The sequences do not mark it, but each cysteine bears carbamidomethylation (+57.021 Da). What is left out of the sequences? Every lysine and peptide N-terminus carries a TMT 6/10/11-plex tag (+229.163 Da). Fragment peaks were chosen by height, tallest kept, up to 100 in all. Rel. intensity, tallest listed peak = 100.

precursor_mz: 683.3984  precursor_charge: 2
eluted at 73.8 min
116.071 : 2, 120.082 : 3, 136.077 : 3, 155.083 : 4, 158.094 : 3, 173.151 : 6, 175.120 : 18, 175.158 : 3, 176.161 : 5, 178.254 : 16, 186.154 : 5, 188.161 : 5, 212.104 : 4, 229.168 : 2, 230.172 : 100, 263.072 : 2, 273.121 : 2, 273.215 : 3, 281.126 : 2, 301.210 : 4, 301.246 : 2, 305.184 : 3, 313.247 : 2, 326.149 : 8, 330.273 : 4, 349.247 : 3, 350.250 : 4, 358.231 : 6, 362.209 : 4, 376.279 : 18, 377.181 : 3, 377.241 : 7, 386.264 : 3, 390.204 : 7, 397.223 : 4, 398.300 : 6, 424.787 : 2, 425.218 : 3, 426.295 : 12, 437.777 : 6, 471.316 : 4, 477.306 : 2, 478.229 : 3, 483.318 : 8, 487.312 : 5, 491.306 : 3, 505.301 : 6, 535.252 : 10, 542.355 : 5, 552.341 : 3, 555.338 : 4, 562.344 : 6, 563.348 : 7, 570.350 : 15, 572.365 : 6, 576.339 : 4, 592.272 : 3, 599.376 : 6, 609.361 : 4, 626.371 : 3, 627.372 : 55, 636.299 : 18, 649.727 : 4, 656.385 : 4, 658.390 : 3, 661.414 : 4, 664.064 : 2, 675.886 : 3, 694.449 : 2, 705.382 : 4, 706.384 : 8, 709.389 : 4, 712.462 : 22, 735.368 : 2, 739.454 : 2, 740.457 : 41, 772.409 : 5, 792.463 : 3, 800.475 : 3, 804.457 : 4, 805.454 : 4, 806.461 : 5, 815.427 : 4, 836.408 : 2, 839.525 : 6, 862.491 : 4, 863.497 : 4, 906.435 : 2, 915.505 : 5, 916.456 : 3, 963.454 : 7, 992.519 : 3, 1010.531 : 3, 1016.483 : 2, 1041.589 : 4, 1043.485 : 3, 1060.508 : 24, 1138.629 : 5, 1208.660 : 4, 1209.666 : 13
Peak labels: [(376.279, "y1 +K"), (562.344, "y3 +GE"), (661.414, "y4 +V"), (377.241, "b1 +F"), (505.301, "b2 +Q"), (576.339, "b3 +A"), (705.382, "b4 +E"), (804.457, "b5 +V"), (487.312, "y2-H2O"), (349.247, "a1"), (477.306, "a2"), (120.082, "F immonium"), (230.172, "tag ion")]
Match: FQAEVGEK - 90%
Formula: C56[13C]8H102N12[15N]2O18
Precursor error: +8.6 ppm
Share of listed intensity explained: 23%
Bonds covered: 6 of 7
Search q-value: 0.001
Species: Desulfitobacterium hafniense
Neutral mass: 1364.782 Da
Stretches of unproven order: G6-E7

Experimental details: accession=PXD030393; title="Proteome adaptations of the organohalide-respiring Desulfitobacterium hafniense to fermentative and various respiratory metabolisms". The sample analysed here came from Desulfitobacterium hafniense DCB-2. Desulfitobacterium hafniense strain DCB-2 was grown in six conditions (pyruvate fermentation and five respiratory combinations of electron donors: pyruvate, lactate, H2; and acceptors: fumarate, the organohalide 3-chloro-4-hydroxyphenylacetate) to identify proteins linked to each energy metabolism. Triplicate cultures (18 samples) were split over two TMT10plex sets with a pooled bridge channel, each set fractionated into 12 OFF-Gel fractions. Protease used: trypsin. Precursors were fragmented using HCD; instrument: Orbitrap Fusion Lumos.